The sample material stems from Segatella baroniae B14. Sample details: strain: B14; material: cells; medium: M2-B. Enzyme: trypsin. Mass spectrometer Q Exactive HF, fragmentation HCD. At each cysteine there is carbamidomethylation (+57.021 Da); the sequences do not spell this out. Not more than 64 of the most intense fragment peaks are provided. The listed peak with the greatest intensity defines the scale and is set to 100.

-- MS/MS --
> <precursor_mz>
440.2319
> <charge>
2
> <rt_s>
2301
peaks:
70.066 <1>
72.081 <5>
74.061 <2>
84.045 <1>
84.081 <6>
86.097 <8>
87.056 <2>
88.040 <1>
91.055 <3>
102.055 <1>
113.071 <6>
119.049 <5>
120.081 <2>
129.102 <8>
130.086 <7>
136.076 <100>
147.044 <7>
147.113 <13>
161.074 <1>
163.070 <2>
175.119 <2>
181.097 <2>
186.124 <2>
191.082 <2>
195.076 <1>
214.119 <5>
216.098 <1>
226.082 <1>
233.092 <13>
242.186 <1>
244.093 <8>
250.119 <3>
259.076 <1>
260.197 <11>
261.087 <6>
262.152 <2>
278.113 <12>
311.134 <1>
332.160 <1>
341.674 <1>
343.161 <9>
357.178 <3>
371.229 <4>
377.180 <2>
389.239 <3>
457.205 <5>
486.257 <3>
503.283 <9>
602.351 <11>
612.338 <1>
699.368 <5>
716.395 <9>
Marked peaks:
ion	m/z
y1 +K	147.113
y2 +I	260.197
y3 +E	389.239
y4 +N	503.283
y5 +V	602.351
y6 +N	716.395
b2 +YN	278.113
b3 +V	377.180
y1-H2O	129.102
y1-NH3	130.086
y2-H2O	242.186
y3-H2O	371.229
y4-NH3	486.257
y6-NH3	699.368
b2-NH3	261.087
a2	250.119
int NV-CO	186.124
int NV	214.119
int NE-CO	216.098
int NE-H2O	226.082
int NE	244.093
int VNE	343.161
int NEI	357.178
int NVNE	457.205
Imm-V	72.081
Imm-E-H2O	84.045
Imm-K-NH3	84.081
Imm-L/I	86.097
Imm-N	87.056
Imm-E	102.055
Imm-Y	136.076
Interpretation: YNVNEIK
Reliability: high
Molecular formula: C39H62N10O13; Calculated mass: 878.4498 Da; Precursor error: -0.6 ppm; Explained intensity: 82%; Protein match: Cytidylate kinase (PBR_2569, D8DYS4); Precursor neutral mass: 878.449 Da; Stretches of unproven order: none